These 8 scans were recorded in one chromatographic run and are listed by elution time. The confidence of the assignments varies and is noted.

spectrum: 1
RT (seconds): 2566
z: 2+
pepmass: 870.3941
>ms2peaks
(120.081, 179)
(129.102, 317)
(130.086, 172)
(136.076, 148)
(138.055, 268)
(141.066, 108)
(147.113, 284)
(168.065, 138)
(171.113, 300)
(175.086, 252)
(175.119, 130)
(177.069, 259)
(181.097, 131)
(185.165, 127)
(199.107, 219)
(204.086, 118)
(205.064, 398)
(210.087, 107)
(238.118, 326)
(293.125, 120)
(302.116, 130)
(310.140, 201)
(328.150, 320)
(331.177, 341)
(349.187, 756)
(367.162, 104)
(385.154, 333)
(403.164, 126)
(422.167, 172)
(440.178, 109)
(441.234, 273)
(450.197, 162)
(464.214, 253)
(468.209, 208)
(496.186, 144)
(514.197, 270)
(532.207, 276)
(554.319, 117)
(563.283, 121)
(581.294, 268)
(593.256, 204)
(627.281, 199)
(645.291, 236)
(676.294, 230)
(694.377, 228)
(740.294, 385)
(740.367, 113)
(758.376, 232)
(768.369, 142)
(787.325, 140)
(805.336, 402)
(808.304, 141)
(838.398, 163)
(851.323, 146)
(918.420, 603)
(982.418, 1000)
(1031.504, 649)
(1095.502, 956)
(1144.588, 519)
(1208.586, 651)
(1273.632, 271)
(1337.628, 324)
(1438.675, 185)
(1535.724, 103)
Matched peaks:
129.102  y1-H2O
130.086  y1-NH3
141.066  b2-CH4SO
147.113  y1
171.113  internal-PT-CO
177.069  a2
181.097  internal-PT-H2O
199.107  internal-PT
205.064  b2
238.118  b3-CH4SO
302.116  b3
310.140  internal-PTE-H2O
328.150  internal-PTE
385.154  b4-H2O
403.164  b4
441.234  internal-PTEL
468.209  b5-CH4SO
514.197  b5-H2O
532.207  b5
554.319  internal-PTELL
581.294  b6-CH4SO
627.281  b6-H2O
645.291  b6
694.377  b7-CH4SO
740.294  y5
740.367  b7-H2O
758.376  b7
768.369  y12++
838.398  parent-CH4SO++
851.323  y6-H2O
982.418  y7
1095.502  y8
1208.586  y9
1337.628  y10
1438.675  y11
1535.724  y12
Proposed peptide: M(+15.99)GPTELLIEMEDW(+31.99)K
Probability correct: 60%
Runners-up: M(+15.99)GPTELLIEM(+31.99)EDWK, 30%
The fragments leave the site open.

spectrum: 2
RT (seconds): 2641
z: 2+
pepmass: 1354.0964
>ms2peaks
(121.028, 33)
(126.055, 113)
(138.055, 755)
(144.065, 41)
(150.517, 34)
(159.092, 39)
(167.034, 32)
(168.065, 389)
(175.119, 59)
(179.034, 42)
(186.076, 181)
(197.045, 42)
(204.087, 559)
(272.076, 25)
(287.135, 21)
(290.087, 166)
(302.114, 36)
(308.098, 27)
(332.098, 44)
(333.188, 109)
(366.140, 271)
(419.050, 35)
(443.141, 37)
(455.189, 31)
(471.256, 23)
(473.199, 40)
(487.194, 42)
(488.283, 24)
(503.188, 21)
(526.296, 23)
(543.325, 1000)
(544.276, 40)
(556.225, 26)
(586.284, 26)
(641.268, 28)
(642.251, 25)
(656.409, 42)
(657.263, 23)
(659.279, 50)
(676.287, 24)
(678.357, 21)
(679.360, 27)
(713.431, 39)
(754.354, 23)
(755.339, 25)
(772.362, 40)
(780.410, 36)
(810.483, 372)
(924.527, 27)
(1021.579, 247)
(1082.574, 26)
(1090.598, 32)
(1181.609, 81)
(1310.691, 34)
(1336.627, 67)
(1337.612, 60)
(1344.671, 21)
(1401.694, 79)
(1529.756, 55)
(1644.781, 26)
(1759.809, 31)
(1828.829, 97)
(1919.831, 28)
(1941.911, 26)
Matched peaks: no assignments
Proposed peptide: not identified

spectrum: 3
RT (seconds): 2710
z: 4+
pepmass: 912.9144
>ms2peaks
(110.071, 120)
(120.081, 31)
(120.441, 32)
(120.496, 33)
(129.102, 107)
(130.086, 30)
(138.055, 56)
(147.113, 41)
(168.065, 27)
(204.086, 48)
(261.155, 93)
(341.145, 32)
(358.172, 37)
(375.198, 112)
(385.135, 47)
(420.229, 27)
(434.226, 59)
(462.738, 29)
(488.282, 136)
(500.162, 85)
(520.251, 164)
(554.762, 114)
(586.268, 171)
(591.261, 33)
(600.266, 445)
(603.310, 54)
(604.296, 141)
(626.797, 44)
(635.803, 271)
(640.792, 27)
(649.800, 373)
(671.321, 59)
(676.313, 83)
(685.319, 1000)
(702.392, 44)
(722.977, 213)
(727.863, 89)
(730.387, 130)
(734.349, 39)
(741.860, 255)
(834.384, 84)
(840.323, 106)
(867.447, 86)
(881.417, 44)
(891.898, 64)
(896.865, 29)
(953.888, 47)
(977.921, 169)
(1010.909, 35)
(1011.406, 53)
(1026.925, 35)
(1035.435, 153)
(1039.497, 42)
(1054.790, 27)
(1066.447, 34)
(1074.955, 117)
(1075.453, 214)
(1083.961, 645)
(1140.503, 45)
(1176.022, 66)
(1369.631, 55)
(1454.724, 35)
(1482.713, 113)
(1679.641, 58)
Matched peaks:
110.071  Imm-H
120.081  Imm-F
129.102  y1-H2O
130.086  y1-NH3
147.113  y1
261.155  y2
358.172  y3-NH3
375.198  y3
385.135  internal-PN(+0.98)GD
434.226  b7++
462.738  b8++
488.282  y4
500.162  internal-PN(+0.98)GDD
520.251  b9++
591.261  b10-H2O++
600.266  b10++
603.310  y5
640.792  b11-H2O++
649.800  b11++
676.313  b12-H2O++
685.319  b12++
702.392  a6
722.977  y19+++
730.387  b6
734.349  y6
741.860  b13++
834.384  y14++
867.447  b7
881.417  y7
891.898  y15++
977.921  y17++
1026.925  y18-NH3++
1035.435  y18++
1039.497  b9
1074.955  y19-H2O++
1075.453  y19-H2O++ isotope
1083.961  y19++
1140.503  y20++
1176.022  y21++
1369.631  b12
1454.724  a13
1482.713  b13
Proposed peptide: ERFPSLHGDC(+57.02)VALPN(+0.98)GDDGEC(+57.02)RGNLFMDINNK
Probability correct: 98%
Mods: carbamidomethylation on C10, deamidation on N15 and carbamidomethylation on C21 | Error: +2.6 ppm

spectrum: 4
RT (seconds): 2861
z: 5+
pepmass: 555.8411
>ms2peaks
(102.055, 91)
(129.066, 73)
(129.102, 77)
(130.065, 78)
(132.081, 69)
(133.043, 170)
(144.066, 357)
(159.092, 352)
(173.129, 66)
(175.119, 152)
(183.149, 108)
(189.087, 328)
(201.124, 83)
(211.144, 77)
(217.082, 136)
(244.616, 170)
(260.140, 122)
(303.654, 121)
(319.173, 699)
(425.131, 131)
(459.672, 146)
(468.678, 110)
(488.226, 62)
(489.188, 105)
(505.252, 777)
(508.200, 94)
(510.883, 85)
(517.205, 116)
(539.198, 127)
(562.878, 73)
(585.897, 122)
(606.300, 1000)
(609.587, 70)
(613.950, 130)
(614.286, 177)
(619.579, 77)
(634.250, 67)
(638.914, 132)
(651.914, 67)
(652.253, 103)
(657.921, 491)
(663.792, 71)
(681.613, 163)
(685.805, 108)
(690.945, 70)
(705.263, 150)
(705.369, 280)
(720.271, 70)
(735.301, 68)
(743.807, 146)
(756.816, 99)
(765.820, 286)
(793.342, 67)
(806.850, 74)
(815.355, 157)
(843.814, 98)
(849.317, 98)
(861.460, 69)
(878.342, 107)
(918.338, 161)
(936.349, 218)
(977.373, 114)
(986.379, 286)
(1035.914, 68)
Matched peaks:
102.055  Imm-E
133.043  Imm-C(cam)
159.092  Imm-W
173.129  internal-VT-CO
175.119  y1
183.149  internal-PL-CO
189.087  a2
201.124  internal-VT
211.144  internal-PL
217.082  b2
244.616  y4-NH3++
303.654  y5++
319.173  y3
459.672  b9-H2O++
468.678  b9++
488.226  y4-NH3
489.188  internal-C(+57.02)RGD
505.252  y4
508.200  b10-H2O++
517.205  b10++
606.300  y5
685.805  y13++
705.263  b6
705.369  y6
756.816  y14-H2O++
765.820  y14++
815.355  y15++
843.814  b16++
849.317  b8
861.460  y8
918.338  b9-H2O
936.349  b9
977.373  b19-H2O++
986.379  b19++
1035.914  b20++
Proposed peptide: DTC(+57.02)RGDSGSPLVC(+57.02)GDAVEGVVTWGSR with a calcium ion in place of two protons (+37.947 Da) (unlocalised)
Probability correct: 90%

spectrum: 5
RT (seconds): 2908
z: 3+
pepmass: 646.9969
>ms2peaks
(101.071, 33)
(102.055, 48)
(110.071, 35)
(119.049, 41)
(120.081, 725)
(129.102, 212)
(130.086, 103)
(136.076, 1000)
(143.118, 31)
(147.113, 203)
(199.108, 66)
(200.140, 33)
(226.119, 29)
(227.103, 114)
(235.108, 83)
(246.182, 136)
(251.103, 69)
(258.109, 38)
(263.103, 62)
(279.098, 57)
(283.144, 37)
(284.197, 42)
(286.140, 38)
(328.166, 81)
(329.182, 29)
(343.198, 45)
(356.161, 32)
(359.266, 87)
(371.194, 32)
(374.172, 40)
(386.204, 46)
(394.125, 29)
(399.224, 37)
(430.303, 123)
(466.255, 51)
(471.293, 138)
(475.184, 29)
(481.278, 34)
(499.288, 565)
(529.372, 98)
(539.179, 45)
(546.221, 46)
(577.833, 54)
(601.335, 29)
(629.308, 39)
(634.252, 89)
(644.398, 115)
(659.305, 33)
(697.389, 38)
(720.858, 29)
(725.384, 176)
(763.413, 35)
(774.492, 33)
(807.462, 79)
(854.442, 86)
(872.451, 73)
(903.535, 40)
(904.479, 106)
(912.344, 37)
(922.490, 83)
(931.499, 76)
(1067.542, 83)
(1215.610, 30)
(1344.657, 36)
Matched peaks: no assignments
Proposed peptide: unidentified

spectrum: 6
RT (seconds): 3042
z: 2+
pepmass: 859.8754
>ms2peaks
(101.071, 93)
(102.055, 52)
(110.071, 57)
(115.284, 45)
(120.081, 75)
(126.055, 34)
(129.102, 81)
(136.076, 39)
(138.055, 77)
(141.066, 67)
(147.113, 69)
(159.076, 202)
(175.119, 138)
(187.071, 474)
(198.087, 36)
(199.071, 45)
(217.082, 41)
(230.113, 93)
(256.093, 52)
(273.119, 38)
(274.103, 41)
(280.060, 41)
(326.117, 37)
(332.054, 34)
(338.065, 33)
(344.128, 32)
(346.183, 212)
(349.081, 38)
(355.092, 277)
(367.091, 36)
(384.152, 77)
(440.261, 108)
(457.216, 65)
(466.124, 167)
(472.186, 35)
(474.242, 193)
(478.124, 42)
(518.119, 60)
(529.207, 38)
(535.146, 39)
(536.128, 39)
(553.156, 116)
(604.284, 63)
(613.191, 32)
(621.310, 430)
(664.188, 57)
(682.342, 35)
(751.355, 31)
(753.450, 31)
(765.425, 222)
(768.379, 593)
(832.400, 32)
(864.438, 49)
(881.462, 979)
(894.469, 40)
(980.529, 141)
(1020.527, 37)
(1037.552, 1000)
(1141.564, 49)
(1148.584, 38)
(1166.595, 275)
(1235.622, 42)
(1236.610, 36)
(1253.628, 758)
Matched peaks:
101.071  Imm-Q
102.055  Imm-E
120.081  Imm-F
159.076  a2
175.119  y1
187.071  b2
199.071  internal-SE-H2O
217.082  internal-SE
256.093  internal-SEG-H2O
274.103  internal-SEG
280.060  internal-C(+47.98)Q
338.065  b3
346.183  y3
349.081  internal-C(+47.98)QS-H2O
367.091  internal-C(+47.98)QS
457.216  y4-NH3
466.124  b4
474.242  y4
535.146  b5-H2O
536.128  b5-NH3
553.156  b5
604.284  y5-NH3
621.310  y5
664.188  b6-H2O
682.342  y12-H2O++
751.355  y6-NH3
768.379  y6
864.438  y7-NH3
881.462  y7
980.529  y8
1020.527  y9-NH3
1037.552  y9
1148.584  y10-H2O
1166.595  y10
1235.622  y11-H2O
1236.610  y11-NH3
1253.628  y11
Proposed peptide: GEC(+47.98)QSEGVLFFQGNR
Probability correct: 90%
Mods: trioxidation on C3 | Error: -0.2 ppm

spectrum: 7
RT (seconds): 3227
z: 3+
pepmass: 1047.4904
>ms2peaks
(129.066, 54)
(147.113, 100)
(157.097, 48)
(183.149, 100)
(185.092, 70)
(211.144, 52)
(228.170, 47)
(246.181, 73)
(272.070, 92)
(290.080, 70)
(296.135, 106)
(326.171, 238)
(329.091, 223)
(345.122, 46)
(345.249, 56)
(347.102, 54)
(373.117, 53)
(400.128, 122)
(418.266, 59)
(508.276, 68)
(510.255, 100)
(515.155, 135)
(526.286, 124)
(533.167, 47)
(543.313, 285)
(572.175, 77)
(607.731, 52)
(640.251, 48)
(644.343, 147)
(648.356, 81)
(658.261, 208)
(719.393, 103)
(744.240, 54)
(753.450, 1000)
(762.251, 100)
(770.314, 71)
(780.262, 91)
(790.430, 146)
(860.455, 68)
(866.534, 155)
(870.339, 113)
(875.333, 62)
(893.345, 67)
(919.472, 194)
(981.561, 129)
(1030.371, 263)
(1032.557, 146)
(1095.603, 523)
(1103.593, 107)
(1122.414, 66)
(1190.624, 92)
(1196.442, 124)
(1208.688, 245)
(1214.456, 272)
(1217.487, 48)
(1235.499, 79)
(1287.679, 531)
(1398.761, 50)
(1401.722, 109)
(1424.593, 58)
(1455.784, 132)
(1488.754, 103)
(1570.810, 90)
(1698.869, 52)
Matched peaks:
147.113  y1
296.135  b2
326.171  internal-PID
345.122  internal-C(+57.02)PS
373.117  internal-C(+57.02)PD
418.266  y4
510.255  internal-PSPID
526.286  internal-PIDLS
607.731  b10++
640.251  b5-H2O
644.343  y13++
648.356  y6
658.261  b5
719.393  y7
770.314  b13++
790.430  y8
870.339  b7
919.472  y9
1030.371  b8
1032.557  y10
1103.593  y11
1190.624  y12
1196.442  b10-H2O
1214.456  b10
1287.679  y13
1401.722  y14
1424.593  b12
1488.754  y15
Proposed peptide: TH(+57.02)TTC(+57.02)PDC(+57.02)PSPIDLSNPSALEAATESLAK
Probability correct: 50%
Runners-up: (+57.02)-THTTC(+57.02)PDC(+57.02)PSPIDLSNPSALEAATESLAK, 25%
The fragments leave the site open.

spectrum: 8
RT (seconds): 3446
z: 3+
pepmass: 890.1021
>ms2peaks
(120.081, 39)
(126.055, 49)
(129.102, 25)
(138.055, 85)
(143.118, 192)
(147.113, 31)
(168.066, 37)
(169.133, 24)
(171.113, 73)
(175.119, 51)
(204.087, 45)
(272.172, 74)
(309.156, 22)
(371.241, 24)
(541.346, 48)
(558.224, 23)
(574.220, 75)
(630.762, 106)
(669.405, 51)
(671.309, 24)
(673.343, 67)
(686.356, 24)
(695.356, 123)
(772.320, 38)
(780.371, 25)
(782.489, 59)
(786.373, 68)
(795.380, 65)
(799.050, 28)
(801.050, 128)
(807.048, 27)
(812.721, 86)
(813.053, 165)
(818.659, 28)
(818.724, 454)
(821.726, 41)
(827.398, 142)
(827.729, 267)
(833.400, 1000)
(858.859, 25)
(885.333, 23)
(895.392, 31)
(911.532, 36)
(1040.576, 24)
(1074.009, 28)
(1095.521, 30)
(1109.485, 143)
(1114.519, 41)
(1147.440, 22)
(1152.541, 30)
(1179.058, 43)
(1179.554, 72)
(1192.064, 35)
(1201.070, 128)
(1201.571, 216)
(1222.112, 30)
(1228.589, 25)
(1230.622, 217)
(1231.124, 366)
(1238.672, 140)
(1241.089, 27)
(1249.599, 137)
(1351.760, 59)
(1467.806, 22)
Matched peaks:
143.118  a2
171.113  b2
175.119  y1
272.172  y2
309.156  internal-PPN
371.241  y3
541.346  y5
669.405  y6
782.489  y7
801.050  y22+++
833.400  y23+++
911.532  y8
1040.576  y9
1095.521  y20++
1152.541  y21++
1192.064  y22-H2O++
1201.070  y22++
1201.571  y22++ isotope
1238.672  y11
1241.089  y23-NH3++
1249.599  y23++
1351.760  y12
Proposed peptide: AVPPNNSNAAEVDLPTEELQGLVPR, carrying a calcium ion in place of two protons (+37.947 Da) at an undetermined site
Probability correct: 90%

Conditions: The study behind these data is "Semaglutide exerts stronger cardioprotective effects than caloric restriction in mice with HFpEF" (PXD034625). Organism of origin: Mus musculus. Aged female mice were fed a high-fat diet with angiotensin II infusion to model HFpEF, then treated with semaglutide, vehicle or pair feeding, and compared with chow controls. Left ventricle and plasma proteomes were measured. Conditions of this sample: material: blood plasma. Proteins were cut into peptides with trypsin. Fragmentation was done with HCD.